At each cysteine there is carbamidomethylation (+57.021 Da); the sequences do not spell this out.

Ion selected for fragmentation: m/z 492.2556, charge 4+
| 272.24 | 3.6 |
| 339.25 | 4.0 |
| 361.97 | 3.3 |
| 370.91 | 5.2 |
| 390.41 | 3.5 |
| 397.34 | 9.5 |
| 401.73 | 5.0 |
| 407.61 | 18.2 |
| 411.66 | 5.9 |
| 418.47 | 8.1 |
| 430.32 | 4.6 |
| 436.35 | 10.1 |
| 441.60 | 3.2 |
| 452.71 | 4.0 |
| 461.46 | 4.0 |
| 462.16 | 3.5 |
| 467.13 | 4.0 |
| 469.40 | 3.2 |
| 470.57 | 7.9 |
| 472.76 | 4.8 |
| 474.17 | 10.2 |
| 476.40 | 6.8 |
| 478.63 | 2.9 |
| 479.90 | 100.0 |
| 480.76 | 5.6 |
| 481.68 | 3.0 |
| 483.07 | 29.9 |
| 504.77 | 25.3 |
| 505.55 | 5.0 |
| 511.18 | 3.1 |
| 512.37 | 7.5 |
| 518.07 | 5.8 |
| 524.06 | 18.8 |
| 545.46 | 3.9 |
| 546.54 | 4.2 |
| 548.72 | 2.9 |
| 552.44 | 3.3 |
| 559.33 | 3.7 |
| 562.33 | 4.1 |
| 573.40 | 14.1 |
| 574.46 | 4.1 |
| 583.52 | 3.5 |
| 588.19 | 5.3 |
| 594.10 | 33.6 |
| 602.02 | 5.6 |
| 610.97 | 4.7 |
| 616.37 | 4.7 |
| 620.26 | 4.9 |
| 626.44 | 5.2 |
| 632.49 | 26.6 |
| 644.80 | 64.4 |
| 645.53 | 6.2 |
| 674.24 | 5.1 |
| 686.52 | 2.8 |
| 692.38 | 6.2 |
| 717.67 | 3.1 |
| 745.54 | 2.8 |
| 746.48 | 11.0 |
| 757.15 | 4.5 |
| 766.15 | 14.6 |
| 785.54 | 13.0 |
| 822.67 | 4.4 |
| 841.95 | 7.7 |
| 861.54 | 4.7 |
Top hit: ADK(+8)LPSK(+8)DHPDYADLEK(+8)
P(correct): 99%
Modifications: a heavy SILAC label on K3, a heavy SILAC label on K7 and a heavy SILAC label on K17
Calculated monoisotopic mass: 1964.9906 Da
Mass error: +1.4 ppm
Matched intensity: 46%
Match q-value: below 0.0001
Neutral mass: 1964.993 Da
Stretches of unproven order: K3-L4, P5-H9, L15-K17
Fragment ions: 397.34 = y3, 418.47 = b4-18, 436.35 = b4 or b8(2+), 479.90 = y8(2+), 504.77 = b9(2+), 512.37 = y4, 524.06 = b14(3+), 583.52 = y5, 594.10 = y15(3+), 632.49 = y16(3+), 746.48 = y6, 766.15 = y13(2+), 785.54 = b14(2+), 861.54 = y7

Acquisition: The sample analysed here came from Staphylococcus aureus subsp. aureus str. Newman. Digestion of the proteins employed trypsin. Peptide fragmentation: CID. Fragment tolerance: 0.5 m/z.